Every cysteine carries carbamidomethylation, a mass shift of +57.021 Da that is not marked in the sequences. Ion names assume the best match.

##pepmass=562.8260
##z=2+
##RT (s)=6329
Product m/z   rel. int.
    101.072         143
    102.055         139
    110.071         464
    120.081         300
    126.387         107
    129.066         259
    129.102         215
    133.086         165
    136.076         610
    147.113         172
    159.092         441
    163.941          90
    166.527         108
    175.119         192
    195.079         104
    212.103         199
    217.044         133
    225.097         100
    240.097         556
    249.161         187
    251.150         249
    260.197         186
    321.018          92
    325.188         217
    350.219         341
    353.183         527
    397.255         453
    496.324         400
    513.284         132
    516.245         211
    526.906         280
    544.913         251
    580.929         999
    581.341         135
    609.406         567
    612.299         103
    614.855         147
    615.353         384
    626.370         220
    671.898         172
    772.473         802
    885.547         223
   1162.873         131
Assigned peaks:
mz,ion
101.072,Imm-Q
110.071,Imm-H
129.102,y1-H2O
136.076,Imm-Y
147.113,y1
212.103,a2
240.097,b2
251.150,internal HL
260.197,y2
325.188,a3
350.219,internal LVH
353.183,b3
397.255,y3
496.324,y4
513.284,internal YLVH
516.245,b4
609.406,y5
612.299,b5-NH3
772.473,y6
885.547,y7
Top candidate: [Gln->pyro-Glu]-QQIYLVHLK (firm, 99%)
Theoretical neutral mass: 1123.6390 Da; Share of listed intensity explained: 57%; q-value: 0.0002; Protein's organism: Saccharomyces cerevisiae; Observed mass: 1123.637 Da; Order taken from the database: Q1-Q2

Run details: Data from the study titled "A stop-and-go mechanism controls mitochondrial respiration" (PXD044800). Organism of origin: Saccharomyces cerevisiae. Experimental condition: material: mitochondria. The sample was digested using trypsin. Instrument = Orbitrap Exploris 480.